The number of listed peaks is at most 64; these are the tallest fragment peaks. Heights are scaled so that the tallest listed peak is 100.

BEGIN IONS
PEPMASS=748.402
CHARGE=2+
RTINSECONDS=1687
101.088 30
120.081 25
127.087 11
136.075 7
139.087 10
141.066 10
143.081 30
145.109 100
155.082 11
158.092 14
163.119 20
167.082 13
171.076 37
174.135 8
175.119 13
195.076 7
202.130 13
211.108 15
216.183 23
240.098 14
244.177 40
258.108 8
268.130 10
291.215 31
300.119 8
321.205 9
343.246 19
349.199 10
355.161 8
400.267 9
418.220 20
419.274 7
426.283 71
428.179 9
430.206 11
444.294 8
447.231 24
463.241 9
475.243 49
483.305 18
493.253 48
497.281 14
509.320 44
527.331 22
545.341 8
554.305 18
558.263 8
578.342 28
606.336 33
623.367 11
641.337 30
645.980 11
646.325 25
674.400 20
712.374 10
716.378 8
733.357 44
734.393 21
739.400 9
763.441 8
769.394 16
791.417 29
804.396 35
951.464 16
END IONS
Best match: (itraq4)-VVTTFASAQGTGGR
Conf.: 99%
Elemental formula: C61[13C]3H106N19[15N]O21 | Share of listed intensity explained: 42% | Bond coverage: 9 of 13 | Species: Homo sapiens | Neutral mass: 1494.789 Da | Stretches of unproven order: A8-Q9, G10-G13
Fragment annotation: 175.119 y1 | 447.231 y5 | 646.325 y7 | 733.357 y8 | 804.396 y9 | 951.464 y10 | 244.177 b1 | 343.246 b2 | 444.294 b3 | 545.341 b4 | 763.441 b6 | 158.092 y1-NH3 | 430.206 y5-NH3 | 558.263 y6-NH3 | 426.283 b3-H2O | 527.331 b4-H2O | 674.400 b5-H2O | 216.183 a1 | 739.400 p-H2O 2+ | 120.081 imm F | 145.109 intact tag

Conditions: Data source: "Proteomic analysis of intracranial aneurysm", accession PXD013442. The analysed material came from Homo sapiens. Pooled tissue disrupted in liquid nitrogen, lysed in 0.5% SDS/100 mM TEAB, BCA assay; serum pooled and depleted with MARS-14 column; iTRAQ labelling; LC-MS/MS on LTQ Orbitrap. Digestion enzyme: trypsin. Which instrument and fragmentation? LTQ Orbitrap and HCD.